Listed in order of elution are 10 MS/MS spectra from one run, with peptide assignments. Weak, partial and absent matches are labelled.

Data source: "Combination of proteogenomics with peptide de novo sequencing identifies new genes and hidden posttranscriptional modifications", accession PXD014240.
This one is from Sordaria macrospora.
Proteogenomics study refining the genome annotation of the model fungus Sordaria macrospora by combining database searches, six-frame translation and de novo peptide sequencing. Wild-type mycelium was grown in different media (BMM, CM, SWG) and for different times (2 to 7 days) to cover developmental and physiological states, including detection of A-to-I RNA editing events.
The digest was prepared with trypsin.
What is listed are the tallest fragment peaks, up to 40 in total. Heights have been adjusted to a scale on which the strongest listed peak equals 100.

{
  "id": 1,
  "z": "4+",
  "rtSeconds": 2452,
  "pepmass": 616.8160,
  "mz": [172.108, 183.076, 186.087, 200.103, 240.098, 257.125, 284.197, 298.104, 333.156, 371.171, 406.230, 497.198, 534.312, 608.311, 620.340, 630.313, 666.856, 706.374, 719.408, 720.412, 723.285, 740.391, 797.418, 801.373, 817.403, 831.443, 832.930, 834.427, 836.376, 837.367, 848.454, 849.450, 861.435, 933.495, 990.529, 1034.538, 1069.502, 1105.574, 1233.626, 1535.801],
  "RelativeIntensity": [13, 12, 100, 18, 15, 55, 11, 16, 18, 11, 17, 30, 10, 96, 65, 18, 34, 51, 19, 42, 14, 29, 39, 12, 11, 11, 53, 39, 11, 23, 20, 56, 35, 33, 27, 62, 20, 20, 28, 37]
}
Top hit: KAATEENGEGSSSLIKDAVEQATK picked at isotope +1 (uncertain, 55%) / anything else (uncertain, 45%)
Peak identities:
861.435,y8
630.313,b6
801.373,b8

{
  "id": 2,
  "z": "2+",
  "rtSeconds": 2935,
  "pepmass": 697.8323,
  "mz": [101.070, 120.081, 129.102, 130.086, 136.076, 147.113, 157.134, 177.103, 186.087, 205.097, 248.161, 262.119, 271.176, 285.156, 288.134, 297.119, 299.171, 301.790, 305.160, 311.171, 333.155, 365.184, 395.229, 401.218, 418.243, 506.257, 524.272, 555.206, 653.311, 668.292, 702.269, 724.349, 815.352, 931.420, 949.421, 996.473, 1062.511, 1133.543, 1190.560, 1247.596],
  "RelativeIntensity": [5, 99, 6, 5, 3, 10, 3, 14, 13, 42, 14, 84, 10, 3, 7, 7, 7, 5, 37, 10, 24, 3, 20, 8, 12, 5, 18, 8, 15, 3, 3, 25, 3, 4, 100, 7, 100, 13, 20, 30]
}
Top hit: FGGALD(-18.01)GAAEEFTK (probable, 85%) / anything else (outside chance, 15%)
Calculated monoisotopic mass: 1393.6514 Da
Stretches of unproven order: D6-A8
Peak identities:
949.421,y9
1062.511,y10
120.081,Imm-F
262.119,b3
205.097,b2
305.160,a4
1247.596,y13
724.349,y6
333.155,b4
1190.560,y12
395.229,y3
524.272,y4
653.311,y5
248.161,y2
177.103,a2
186.087,GGA internal
1133.543,y11
147.113,y1
299.171,GGAL internal
297.119,D(-18.01)GAA internal
129.102,y1-18
506.257,y4-18
130.086,y1-17
931.420,y9-18

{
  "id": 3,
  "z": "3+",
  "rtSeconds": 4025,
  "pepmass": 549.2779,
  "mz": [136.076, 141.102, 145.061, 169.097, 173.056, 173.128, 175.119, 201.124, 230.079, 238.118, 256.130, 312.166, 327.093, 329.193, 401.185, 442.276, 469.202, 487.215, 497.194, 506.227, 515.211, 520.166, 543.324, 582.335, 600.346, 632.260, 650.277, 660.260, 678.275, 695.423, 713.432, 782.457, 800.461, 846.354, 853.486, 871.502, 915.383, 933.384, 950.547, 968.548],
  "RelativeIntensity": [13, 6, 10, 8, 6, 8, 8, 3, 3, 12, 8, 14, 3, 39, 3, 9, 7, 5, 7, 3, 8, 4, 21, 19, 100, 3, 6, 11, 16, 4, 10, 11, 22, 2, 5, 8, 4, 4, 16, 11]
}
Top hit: DGN(+0.98)GGLYPASIGTLPGR (probable, 95%)
Calculated monoisotopic mass: 1644.8107 Da
Stretches of unproven order: D1-G2, N3-L6, P15-G16
Peak identities:
600.346,y6
329.193,y3
800.461,y8
543.324,y5
582.335,y6-18
678.275,b7
950.547,y10-18
312.166,y3-17
136.076,Imm-Y
238.118,PAS-18 internal
660.260,b7-18
968.548,y10
782.457,y8-18
713.432,y7
145.061,a2
442.276,y4
173.128,SI-28 internal
256.130,PAS internal
515.211,b6
169.097,PA internal
871.502,y9
175.119,y1
497.194,b6-18
141.102,PA-28 internal
173.056,b2
650.277,a7
853.486,y9-18
487.215,a6
695.423,y7-18
915.383,b10-18
933.384,b10
201.124,SI internal
327.093,b4-18
230.079,GN(+0.98)G internal
846.354,b9

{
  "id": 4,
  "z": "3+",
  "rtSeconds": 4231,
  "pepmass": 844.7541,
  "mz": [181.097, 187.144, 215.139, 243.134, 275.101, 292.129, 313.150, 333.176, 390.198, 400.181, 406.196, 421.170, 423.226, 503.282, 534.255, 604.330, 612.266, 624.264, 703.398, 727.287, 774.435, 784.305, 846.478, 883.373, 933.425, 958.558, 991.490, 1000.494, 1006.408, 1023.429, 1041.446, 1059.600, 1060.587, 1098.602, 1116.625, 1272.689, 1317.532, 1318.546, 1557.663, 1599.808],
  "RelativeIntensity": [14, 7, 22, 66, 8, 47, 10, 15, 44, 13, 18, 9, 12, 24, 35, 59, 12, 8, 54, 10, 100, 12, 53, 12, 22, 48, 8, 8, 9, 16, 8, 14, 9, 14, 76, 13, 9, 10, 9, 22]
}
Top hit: IEYQPTNSPDN(+0.98)GVGTLAAVTIGGEK (probable, 90%)
Calculated monoisotopic mass: 2531.2391 Da
Stretches of unproven order: I1-E2, P5-S8, P9-V13, L16-A17, G23-K25
Peak identities:
774.435,y8
1116.625,y12
243.134,b2
604.330,y6
703.398,y7
958.558,y10
292.129,YQ internal
390.198,y4
534.255,b4
503.282,y5
215.139,a2
933.425,b8
1599.808,y17
406.196,b3
333.176,y3
1059.600,y11
400.181,PTNS internal
313.150,PTN internal
1557.663,b15-17
421.170,EYQ internal
991.490,y21-17^2+

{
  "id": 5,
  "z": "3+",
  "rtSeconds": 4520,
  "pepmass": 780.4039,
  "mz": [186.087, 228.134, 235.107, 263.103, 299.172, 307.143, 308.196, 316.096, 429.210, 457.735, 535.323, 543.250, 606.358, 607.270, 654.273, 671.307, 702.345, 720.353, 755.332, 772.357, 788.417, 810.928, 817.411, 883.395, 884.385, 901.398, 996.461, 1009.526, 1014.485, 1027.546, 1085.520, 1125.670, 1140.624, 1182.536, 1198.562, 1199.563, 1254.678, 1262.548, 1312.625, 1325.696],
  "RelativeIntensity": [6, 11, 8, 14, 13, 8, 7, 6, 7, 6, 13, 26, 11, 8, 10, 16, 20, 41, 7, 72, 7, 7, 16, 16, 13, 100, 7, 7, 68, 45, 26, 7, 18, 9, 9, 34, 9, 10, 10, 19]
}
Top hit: FDTDKLPPILNALETQNN(-17.03)GQK (uncertain, 50%) / FDTDKLPPILNALETQN(-17.03)NGQK (outside chance, 15%) / FDTDKLPPILNALETQNNGQ(-17.03)K (outside chance, 10%) / anything else (outside chance, 25%)
The doubt is over which residue is modified.
Peak identities (best match):
901.398,y8
772.357,y7
1014.485,y9
1027.546,b9
720.353,b6
1199.563,y11
1085.520,y10
543.250,y5
702.345,b6-18
1325.696,b12
1140.624,b10
817.411,b7
883.395,y8-18
671.307,y6
263.103,b2
299.172,LNA internal
535.323,PPILN internal
884.385,y8-17
228.134,LN internal
606.358,PPILNA internal
654.273,y6-17
1254.678,b11
1182.536,y11-17
607.270,b5
235.107,a2
755.332,y7-17
996.461,y9-18
308.196,LPP internal
429.210,y4
1009.526,b9-18
457.735,b8^2+
186.087,NA internal

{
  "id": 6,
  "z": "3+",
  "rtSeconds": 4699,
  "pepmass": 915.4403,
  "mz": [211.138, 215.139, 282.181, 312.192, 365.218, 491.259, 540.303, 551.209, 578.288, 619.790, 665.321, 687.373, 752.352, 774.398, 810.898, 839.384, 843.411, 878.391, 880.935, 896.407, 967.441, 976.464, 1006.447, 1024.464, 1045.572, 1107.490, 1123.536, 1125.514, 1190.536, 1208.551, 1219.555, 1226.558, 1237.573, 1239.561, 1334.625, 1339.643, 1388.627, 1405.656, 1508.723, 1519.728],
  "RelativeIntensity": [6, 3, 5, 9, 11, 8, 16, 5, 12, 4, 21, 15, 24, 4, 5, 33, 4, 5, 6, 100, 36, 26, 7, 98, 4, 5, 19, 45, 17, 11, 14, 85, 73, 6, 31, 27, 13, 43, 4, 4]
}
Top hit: PITLDFSSDFNPAITTGAGSSSSSTQR (secure, 99%)
Calculated monoisotopic mass: 2743.2937 Da
Stretches of unproven order: P1-T3, L4-D5, S8-D9, S24-R27
Peak identities:
896.407,y9
1024.464,y11
1226.558,y13
1237.573,b11
1125.514,y12
1405.656,b13
967.441,y10
839.384,y8
1334.625,b12
1339.643,y14
976.464,b9
752.352,y7
665.321,y6
1123.536,b10
540.303,b5
687.373,b6
1219.555,b11-18
1388.627,b13-17
578.288,y5
1208.551,y13-18
312.192,b3
491.259,y4
1006.447,y11-18
1107.490,y12-18
878.391,y9-18
282.181,PAI internal
774.398,b7
215.139,IT internal

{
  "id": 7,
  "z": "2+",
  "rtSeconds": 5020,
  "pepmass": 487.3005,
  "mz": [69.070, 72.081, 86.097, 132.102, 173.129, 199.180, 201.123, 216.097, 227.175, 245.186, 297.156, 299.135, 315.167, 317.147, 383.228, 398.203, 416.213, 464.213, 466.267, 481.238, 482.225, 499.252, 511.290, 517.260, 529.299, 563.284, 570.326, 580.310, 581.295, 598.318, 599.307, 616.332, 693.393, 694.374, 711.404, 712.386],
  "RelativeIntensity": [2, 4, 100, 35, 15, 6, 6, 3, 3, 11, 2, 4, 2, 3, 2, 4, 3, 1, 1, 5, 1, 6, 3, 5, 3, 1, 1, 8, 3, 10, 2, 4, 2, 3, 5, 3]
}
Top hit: SLTNTVLIL (probable, 95%)
Calculated monoisotopic mass: 972.5855 Da
Stretches of unproven order: S1-L2, T3-N4
Peak identities:
86.097,Imm-L/I
132.102,y1
173.129,a2
245.186,y2
598.318,b6-18
499.252,b5-18
201.123,b2
711.404,b7-18
517.260,b5
72.081,Imm-V
299.135,TNT-18 internal
616.332,b6
398.203,b4-18
216.097,TN internal
712.386,b7-17
227.175,y2-18
416.213,b4
317.147,TNT internal
599.307,b6-17
315.167,NTV internal
297.156,NTV-18 internal

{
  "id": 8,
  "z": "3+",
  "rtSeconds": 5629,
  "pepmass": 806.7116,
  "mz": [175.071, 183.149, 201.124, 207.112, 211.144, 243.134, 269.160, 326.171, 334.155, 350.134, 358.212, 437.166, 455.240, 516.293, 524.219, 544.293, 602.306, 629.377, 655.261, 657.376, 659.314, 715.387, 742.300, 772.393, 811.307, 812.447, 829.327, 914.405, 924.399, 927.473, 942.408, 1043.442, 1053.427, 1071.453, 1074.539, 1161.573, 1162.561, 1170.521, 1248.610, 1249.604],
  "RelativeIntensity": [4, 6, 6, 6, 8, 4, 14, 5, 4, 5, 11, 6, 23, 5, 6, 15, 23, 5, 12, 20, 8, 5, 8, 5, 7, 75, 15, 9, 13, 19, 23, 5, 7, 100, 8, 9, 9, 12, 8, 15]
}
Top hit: TGGNGHMSSLEVSSFDPLFWLH (secure, 99%)
Calculated monoisotopic mass: 2417.1110 Da
Stretches of unproven order: T1-H6, L21-H22
Peak identities:
1071.453,b11
812.447,y6
942.408,b10
602.306,y4
455.240,y3
657.376,PLFWL internal
927.473,y7
544.293,PLFW internal
829.327,b9
269.160,y2
924.399,b10-18
1170.521,b12
655.261,b7
358.212,PLF internal
1161.573,y9
1248.610,y10
1074.539,y8
742.300,b8
211.144,PL internal
811.307,b9-18
201.124,SL internal
183.149,PL-28 internal
437.166,SSFD internal
524.219,b6
715.387,y5
326.171,DPL internal
350.134,SFD internal
334.155,FW internal
243.134,LE internal
175.071,SS internal

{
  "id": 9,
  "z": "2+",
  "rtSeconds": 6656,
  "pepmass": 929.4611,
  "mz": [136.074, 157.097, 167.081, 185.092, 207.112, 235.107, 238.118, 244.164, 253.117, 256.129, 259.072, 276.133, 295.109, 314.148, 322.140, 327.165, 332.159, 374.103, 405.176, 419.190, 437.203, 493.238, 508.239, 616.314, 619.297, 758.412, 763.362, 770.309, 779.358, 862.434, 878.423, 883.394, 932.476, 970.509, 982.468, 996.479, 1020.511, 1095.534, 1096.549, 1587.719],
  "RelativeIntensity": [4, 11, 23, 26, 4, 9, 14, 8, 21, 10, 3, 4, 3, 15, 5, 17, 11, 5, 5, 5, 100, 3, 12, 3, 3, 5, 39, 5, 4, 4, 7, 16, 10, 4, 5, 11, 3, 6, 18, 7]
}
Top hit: LAFQEFM(+15.99)IVPSAAPSFS (probable, 90%)
Calculated monoisotopic mass: 1856.9019 Da
Stretches of unproven order: L1-M7, P10-A12, P14-S15, F16-S17
Peak identities:
437.203,y4
763.362,y8
185.092,PS internal
167.081,PS-18 internal
253.117,y2
327.165,PSAA internal
883.394,b7
314.148,PSF-18 internal
238.118,PSA-18 internal
508.239,y5
996.479,b8
332.159,PSF internal
157.097,PS-28 internal
256.129,PSA internal
235.107,y2-18
1095.534,b9
419.190,y4-18
405.176,FQE internal
322.140,y3-18
862.434,y9
276.133,FQ internal
295.109,FM(+15.99) internal

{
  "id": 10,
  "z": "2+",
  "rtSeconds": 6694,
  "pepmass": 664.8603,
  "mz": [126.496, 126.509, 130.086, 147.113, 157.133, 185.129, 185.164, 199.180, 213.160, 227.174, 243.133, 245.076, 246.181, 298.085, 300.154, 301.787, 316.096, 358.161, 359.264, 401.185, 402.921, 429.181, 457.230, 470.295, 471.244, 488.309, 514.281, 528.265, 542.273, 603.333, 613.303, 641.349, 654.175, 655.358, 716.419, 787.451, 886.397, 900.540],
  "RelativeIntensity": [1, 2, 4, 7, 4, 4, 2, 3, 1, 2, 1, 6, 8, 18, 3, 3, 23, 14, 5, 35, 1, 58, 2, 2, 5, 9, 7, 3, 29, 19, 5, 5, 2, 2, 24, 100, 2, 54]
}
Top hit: C(+39.99)TALIAIDELVK (favoured, 70%) / anything else (outside chance, 30%)
Peak identities:
787.451,y7
429.181,b4
900.540,y8
401.185,a4
716.419,y6
316.096,b3
603.333,y5
298.085,b3-18
358.161,IDE internal
488.309,y4
246.181,y2
147.113,y1
245.076,DE internal
359.264,y3
613.303,b6
471.244,IDEL internal
130.086,y1-17
157.133,AL-28 internal
185.129,AL internal
199.180,LI-28 internal
300.154,AID internal
457.230,DELV internal
227.174,LI internal
470.295,y4-18
185.164,LV-28 internal
213.160,LV internal
243.133,EL internal